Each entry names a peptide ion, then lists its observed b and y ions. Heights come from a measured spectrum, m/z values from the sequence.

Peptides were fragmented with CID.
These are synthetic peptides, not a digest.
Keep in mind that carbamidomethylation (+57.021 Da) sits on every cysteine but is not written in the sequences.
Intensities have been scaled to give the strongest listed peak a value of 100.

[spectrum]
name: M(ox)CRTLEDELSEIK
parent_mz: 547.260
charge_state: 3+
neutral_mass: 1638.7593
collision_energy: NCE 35
Ion m/z | INTENSITY (%) | assignment
--- | --- | ---
232.591 | 4 | b3++
260.197 | 16 | y2
283.115 | 2 | b4++
295.181 | 2 | y5++
308.073 | 3 | b2
339.657 | 10 | b5++
359.703 | 1 | y6++
389.239 | 7 | y3
404.178 | 16 | b6++
417.216 | 8 | y7++
461.691 | 25 | b7++
464.174 | 6 | b3
476.271 | 45 | y4
481.737 | 6 | y8++
526.213 | 100 | b8++
538.280 | 84 | y9++
565.222 | 6 | b4
582.755 | 19 | b9++
588.803 | 2 | y10++
589.356 | 35 | y5
626.271 | 8 | b10++
666.854 | 8 | y11++
678.306 | 16 | b5
690.792 | 19 | b11++
718.398 | 14 | y6
746.869 | 11 | y12++
807.349 | 9 | b6
833.425 | 38 | y7
922.376 | 2 | b7
962.468 | 19 | y8
1051.418 | 4 | b8

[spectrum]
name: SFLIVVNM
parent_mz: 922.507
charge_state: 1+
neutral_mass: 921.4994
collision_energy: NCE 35
Ion m/z | INTENSITY (%) | assignment
--- | --- | ---
348.192 | 16 | b3
461.276 | 16 | b4
462.238 | 3 | y4
560.344 | 73 | b5
575.322 | 4 | y5
659.413 | 100 | b6
773.456 | 56 | b7

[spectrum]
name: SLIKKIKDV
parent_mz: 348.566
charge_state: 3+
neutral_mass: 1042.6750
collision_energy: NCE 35
Ion m/z | INTENSITY (%) | assignment
--- | --- | ---
201.123 | 10 | b2
237.650 | 3 | y4++
301.697 | 2 | y5++
342.244 | 11 | b6++
361.208 | 2 | y3
365.745 | 3 | y6++
406.292 | 6 | b7++
422.287 | 100 | y7++
463.805 | 8 | b8++
478.829 | 8 | y8++
570.397 | 1 | b5
602.387 | 3 | y5

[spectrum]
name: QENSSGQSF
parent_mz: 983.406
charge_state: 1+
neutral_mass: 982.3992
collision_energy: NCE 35
Ion m/z | INTENSITY (%) | assignment
--- | --- | ---
381.177 | 18 | y3
459.183 | 5 | b4
525.230 | 15 | y5
546.215 | 25 | b5
603.237 | 20 | b6
612.262 | 48 | y6
726.305 | 100 | y7
731.295 | 70 | b7
818.328 | 70 | b8
855.348 | 12 | y8